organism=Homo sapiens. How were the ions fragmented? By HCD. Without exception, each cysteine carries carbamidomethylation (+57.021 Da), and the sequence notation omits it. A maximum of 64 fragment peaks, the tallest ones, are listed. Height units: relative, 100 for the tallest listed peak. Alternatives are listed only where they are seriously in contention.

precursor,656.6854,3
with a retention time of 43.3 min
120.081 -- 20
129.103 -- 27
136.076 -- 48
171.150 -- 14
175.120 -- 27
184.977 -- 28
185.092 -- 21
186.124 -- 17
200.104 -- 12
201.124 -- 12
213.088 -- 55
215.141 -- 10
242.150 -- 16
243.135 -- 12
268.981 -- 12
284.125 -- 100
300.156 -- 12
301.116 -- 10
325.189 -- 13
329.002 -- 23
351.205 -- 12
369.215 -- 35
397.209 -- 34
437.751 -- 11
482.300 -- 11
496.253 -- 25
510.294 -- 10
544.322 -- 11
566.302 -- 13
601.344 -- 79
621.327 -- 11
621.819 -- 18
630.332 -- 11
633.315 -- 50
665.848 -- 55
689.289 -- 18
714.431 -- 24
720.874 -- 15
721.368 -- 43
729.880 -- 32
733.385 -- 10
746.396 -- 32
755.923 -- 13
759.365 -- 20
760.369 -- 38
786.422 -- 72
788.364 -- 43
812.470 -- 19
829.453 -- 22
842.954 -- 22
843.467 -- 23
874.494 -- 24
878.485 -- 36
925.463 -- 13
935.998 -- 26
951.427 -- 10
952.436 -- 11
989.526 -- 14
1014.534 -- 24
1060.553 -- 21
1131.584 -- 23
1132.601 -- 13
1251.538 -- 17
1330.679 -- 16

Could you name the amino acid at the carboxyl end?
R, that is, arginine.

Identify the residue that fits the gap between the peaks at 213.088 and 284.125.
The step is 71.037; alanine (A) has residue mass 71.037 and matches it.

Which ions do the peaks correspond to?
120.081 is imm(F) | 175.120 is y1 | 185.092 is a2 | 200.104 is internal QA | 213.088 is b2 | 242.150 is internal LQ | 284.125 is b3 | 300.156 is internal DAI | 369.215 is a4 | 397.209 is b4 | 437.751 is y7(2+) | 482.300 is a5 | 496.253 is y4 | 510.294 is b5 | 566.302 is y10(2+) | 621.327 is b6-NH3 | 621.819 is y11-NH3(2+) | 630.332 is y11(2+) | 633.315 is y5 | 665.848 is y12(2+) | 720.874 is y13-H2O(2+) | 721.368 is y13-NH3(2+) | 729.880 is y13(2+) | 746.396 is y6 | 786.422 is y14(2+) | 842.954 is y15(2+) | 874.494 is y7 | 878.485 is y16(2+) | 935.998 is y17(2+) | 989.526 is y8 | 1060.553 is y9 | 1131.584 is y10 | 1330.679 is y12

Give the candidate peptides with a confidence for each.
PDAILQAQAADKIHSSFR
P(correct): 99%

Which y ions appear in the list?
y1, y4, y5, y6, y7, y8, y9, y10, y11, y12, y13, y14, y15, y16 and y17.

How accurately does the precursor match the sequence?
We calculate m/z 656.6814, so the error is +6.0 ppm.